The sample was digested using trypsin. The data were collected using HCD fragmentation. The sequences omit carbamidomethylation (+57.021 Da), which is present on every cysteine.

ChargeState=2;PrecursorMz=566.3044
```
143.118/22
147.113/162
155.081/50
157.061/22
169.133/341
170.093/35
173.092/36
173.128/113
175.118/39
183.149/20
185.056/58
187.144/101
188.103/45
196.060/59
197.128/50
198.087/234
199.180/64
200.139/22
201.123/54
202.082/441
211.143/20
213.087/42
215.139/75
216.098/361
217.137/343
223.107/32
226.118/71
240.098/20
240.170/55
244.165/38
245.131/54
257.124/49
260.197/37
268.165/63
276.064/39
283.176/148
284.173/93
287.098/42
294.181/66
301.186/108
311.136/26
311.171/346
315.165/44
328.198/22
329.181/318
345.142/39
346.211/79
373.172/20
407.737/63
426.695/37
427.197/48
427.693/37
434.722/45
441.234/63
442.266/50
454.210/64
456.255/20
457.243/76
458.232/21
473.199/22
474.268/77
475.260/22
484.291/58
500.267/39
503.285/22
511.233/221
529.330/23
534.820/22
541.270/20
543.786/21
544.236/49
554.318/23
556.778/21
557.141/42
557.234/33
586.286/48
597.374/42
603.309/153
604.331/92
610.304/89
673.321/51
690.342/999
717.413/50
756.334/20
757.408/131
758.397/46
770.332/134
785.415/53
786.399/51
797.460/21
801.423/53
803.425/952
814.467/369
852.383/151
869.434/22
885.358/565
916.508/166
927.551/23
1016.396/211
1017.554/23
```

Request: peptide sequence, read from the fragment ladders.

Converting the precursor at m/z 566.3044 (2+) to neutral mass gives 1130.594 Da.

We read the y series from the C-terminus, starting from water plus a proton (19.018):
y1 147.113: +128.095 = K
y3 346.211: +199.098 = maybe A + Q; order not shown
y4 474.268: +128.057 = Q
y5 603.309: +129.041 = E
y6 690.342: +87.033 = S
y7 803.425: +113.083 = L/I
y8 916.508: +113.083 = L/I
y9 1017.554: +101.046 = T
Whole peptide (MH+) minus the last y ion: 114.05 = perhaps N, or G + G

b series, read from the N-terminus, beginning at a proton (1.007):
b2 216.098: +215.091 = maybe N + T, or Q + S; order not shown
b3 329.181: +113.083 = L/I
b4 442.266: +113.085 = L/I
b(n) 786.399: +344.133 = residues left unassigned
The whole peptide (MH+ - H2O) lies 327.19 above the last b ion, matching residues left unassigned

Partial sequence: {114.05}TLLSEQ{199.098}K. L is written for L/I.

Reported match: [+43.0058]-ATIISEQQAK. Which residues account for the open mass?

[+43.0058]-A weighs 114.043, for the gap of 114.05.
QA weighs 199.096, for the gap of 199.098.
Whole peptide: calculated 1130.593 Da, measured 1130.594.

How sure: 0.99
Assignments: [(690.342, "y6"), (803.425, "y7"), (216.098, "b2"), (311.171, "b3-H2O"), (329.181, "b3"), (198.087, "b2-H2O"), (916.508, "y8"), (147.113, "y1"), (603.309, "y5"), (301.186, "a3"), (187.144, "internal-TI-CO"), (346.211, "y3"), (474.268, "y4"), (457.243, "y4-NH3"), (215.139, "internal-TI"), (201.123, "y2-NH3"), (785.415, "y7-H2O"), (673.321, "y6-NH3"), (786.399, "b7"), (442.266, "b4"), (197.128, "internal-TI-H2O"), (257.124, "internal-QQ"), (586.286, "y5-NH3"), (188.103, "a2"), (345.142, "internal-SEQ"), (1017.554, "y9"), (200.139, "y2-H2O"), (473.199, "internal-SEQQ"), (328.198, "y3-H2O"), (456.255, "y4-H2O")]